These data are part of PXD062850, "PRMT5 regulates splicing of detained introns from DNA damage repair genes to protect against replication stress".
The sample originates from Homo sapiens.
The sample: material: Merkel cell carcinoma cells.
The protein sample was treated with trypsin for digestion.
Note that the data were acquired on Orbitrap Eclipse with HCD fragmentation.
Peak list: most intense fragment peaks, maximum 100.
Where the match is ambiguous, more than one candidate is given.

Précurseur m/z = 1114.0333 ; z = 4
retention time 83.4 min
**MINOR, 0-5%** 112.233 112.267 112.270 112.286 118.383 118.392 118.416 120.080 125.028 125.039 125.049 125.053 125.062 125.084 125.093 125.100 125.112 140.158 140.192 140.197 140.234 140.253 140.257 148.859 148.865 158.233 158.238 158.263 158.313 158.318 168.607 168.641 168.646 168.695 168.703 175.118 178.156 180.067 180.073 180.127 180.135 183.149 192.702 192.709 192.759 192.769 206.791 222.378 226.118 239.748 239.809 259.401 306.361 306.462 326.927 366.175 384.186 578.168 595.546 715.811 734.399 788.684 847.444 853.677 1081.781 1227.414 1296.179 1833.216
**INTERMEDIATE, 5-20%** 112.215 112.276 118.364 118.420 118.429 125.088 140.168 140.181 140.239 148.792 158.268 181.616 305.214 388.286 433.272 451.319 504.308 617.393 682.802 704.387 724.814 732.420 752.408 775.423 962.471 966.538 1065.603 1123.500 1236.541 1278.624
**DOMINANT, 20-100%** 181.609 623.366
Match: (+304.21)-QAIDDDC(+57.02)NQTGQMTAGFLDWPQGTFASQVTLEGDK(+304.21) [probable, 90%]
Mods: a TMTpro tag on the N-terminus, carbamidomethylation on C7 and a TMTpro tag on K35 | Elemental formula: C179[13C]14H296N46[15N]4O66S2 | Calculated monoisotopic mass: 4452.1135 Da | Precursor mass error: -2.1 ppm | Explained intensity: 25% | Backbone bonds with an ion: 12 of 34 | Measured neutral mass: 4452.104 Da
Ion assignments: 451.319 is y1 +K(+304.21) | 623.366 is y3 +GD | 752.408 is y4 +E | 966.538 is y6 +TL | 1065.603 is y7 +V | 433.272 is b1 +(+304.21)-Q | 504.308 is b2 +A | 617.393 is b3 +I | 732.420 is b4 +D | 847.444 is b5 +D | 962.471 is b6 +D | 1236.541 is b8 +C(+57.02)N | 734.399 is y4-H2O | 384.186 is internal PQGT | 120.080 is imm F | 305.214 is intact tag